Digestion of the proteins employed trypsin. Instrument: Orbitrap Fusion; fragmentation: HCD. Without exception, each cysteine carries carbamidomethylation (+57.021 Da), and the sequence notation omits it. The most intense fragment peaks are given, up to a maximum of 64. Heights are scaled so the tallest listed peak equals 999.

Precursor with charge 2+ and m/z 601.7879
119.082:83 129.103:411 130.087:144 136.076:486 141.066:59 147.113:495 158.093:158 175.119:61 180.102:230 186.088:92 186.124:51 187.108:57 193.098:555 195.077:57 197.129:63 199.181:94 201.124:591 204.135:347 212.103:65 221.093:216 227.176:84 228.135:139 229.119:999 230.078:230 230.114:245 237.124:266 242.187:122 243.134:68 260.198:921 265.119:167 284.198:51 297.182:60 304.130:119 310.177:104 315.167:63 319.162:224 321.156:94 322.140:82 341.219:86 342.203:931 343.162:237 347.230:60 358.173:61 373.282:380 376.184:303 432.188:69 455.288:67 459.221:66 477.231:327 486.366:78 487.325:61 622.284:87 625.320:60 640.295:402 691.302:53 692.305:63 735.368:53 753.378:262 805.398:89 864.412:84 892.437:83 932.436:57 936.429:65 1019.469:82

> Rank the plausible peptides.
GYTQIYTGN(deam)GK (0.99)

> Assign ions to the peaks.
147.113 -> y1; 204.135 -> y2; 319.162 -> y3; 376.184 -> y4; 477.231 -> y5; 640.295 -> y6; 753.378 -> y7; 221.093 -> b2; 322.140 -> b3; 129.103 -> y1-H2O; 130.087 -> y1-NH3; 186.124 -> y2-H2O; 187.108 -> y2-NH3; 358.173 -> y4-H2O; 459.221 -> y5-H2O; 230.114 -> y5-H2O²⁺; 622.284 -> y6-H2O; 735.368 -> y7-H2O; 864.412 -> y8-NH3; 304.130 -> b3-H2O; 432.188 -> b4-H2O; 193.098 -> a2; 230.078 -> GN(deam)G internal; 136.076 -> imm. Y

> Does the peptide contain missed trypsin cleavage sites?
Zero.

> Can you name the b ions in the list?
b2 and b3.